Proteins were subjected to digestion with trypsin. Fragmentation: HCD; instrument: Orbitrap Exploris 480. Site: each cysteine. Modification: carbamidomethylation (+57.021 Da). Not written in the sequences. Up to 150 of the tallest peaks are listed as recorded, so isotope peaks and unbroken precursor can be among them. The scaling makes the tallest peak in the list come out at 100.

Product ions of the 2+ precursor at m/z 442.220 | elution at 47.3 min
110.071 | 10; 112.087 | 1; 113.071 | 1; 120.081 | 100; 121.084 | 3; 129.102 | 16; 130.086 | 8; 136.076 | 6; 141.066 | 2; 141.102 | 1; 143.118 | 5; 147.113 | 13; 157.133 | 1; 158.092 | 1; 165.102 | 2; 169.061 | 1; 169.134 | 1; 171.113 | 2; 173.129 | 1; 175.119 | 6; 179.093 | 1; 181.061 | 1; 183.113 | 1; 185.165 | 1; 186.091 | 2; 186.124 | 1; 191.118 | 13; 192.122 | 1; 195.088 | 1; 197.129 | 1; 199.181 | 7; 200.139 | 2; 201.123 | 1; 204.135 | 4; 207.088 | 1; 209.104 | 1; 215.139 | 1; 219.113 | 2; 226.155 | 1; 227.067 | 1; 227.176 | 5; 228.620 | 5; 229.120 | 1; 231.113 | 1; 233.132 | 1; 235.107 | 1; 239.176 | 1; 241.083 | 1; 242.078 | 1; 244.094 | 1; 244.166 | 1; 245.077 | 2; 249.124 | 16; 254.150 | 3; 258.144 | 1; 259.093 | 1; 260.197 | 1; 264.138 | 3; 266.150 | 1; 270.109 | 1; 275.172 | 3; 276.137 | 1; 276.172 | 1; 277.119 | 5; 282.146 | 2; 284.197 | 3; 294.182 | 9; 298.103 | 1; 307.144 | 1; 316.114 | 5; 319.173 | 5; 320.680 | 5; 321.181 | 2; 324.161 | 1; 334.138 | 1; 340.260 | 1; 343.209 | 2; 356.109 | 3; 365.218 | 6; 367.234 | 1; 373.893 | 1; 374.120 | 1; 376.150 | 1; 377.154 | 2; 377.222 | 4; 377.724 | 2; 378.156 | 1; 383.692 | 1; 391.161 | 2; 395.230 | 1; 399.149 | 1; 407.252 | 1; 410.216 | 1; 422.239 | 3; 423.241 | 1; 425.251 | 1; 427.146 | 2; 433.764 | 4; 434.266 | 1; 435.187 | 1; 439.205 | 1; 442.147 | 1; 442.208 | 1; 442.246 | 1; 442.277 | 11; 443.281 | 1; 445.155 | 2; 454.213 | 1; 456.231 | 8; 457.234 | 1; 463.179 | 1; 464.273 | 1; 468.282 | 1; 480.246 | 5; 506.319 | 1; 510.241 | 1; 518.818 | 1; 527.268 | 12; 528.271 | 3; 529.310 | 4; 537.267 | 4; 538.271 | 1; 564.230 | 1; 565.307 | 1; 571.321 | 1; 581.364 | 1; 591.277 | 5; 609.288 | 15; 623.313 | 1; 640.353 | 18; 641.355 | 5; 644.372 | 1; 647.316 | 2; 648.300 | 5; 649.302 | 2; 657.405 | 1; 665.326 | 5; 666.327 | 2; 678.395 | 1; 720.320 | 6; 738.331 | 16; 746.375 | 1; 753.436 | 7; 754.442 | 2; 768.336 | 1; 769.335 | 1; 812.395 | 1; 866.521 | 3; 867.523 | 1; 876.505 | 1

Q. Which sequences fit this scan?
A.
1. AFQDFAGK [0.99]

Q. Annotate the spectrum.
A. 147.113 y1, 204.135 y2, 275.172 y3, 422.239 y4, 537.267 y5, 665.326 y6, 812.395 y7, 219.113 b2, 129.102 y1-H2O, 130.086 y1-NH3, 186.124 y2-H2O, 258.144 y3-NH3, 647.316 y6-H2O, 648.300 y6-NH3, 324.161 y6-H2O^2, 191.118 a2, 334.138 internal DFA, 391.161 internal FQD, 120.081 immonium F, 121.084 immonium F 13C, 192.122 a2 13C, 423.241 y4 13C, 538.271 y5 13C, 649.302 y6-NH3 13C, 666.327 y6 13C
Another precursor seems to contribute: FEEDAFK/2 at m/z 443.20, with 277.119 b2, 294.182 y2, 365.218 y3, 480.246 y4, 609.288 y5, 738.331 y6